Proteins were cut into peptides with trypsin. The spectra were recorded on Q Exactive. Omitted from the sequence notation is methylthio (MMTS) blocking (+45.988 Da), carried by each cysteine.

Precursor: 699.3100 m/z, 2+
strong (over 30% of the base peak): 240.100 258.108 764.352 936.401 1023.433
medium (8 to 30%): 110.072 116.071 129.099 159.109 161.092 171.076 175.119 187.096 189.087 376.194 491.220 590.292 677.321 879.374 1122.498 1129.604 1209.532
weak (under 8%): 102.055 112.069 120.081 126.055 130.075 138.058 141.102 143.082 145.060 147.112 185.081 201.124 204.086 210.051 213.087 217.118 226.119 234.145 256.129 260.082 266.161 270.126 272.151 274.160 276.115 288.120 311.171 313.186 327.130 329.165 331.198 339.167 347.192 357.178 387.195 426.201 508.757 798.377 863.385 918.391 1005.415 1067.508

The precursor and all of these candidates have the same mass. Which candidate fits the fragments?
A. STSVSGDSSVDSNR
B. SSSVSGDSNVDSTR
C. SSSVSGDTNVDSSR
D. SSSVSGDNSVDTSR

Option: A; peptide: STSVSGDSSVDSNR.

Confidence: 99%
Assignments:
- y10, 1023.433
- b3-H2O, 258.108
- y9, 936.401
- y7, 764.352
- y3, 376.194
- b2-H2O, 171.076
- y1, 175.119
- y4, 491.220
- y8, 879.374
- b2, 189.087
- y12, 1209.532
- y11, 1122.498
- y6, 677.321
- a2, 161.092
- y5, 590.292
- y10-H2O, 1005.415
- b4-H2O, 357.178
- b3, 276.115
- y9-H2O, 918.391
- internal SG, 145.060